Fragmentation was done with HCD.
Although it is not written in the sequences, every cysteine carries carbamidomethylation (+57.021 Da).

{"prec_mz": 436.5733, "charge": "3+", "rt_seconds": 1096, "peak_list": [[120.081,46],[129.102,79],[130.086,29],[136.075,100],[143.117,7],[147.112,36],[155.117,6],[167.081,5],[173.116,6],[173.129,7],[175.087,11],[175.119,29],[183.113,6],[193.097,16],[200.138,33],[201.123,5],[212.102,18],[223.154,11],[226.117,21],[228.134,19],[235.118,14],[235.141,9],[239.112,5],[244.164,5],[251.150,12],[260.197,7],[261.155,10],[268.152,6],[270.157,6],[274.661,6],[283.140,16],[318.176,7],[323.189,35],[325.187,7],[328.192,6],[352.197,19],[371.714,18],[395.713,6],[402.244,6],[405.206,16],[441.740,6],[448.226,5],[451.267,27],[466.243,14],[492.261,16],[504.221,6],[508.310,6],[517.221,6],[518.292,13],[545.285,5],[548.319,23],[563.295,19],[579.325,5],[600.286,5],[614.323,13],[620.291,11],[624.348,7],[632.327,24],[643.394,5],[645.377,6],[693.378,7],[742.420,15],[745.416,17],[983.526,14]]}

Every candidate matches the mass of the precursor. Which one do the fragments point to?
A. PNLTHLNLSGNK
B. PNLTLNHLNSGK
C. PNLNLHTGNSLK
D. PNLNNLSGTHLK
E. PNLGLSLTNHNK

Answer: A (PNLTHLNLSGNK). Matched b and y fragment ions: 14 for A, 9 for B, 8 for C, 6 for D and 6 for E.

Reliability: 0.99
Peak identities: y1-H2O+ at 129.102; y1-NH3+ at 130.086; y1+ at 147.112; b2+ at 212.102; y2+ at 261.155; y3+ at 318.176; b3+ at 325.187; int. LTH at 352.197; b7++ at 395.713; y4+ at 405.206; y8++ at 441.740; int. NLTH at 466.243; y9++ at 492.261; y5+ at 518.292; b5-H2O+ at 545.285; b5+ at 563.295; y6-H2O+ at 614.323; y6+ at 632.327; y7+ at 745.416; y9+ at 983.526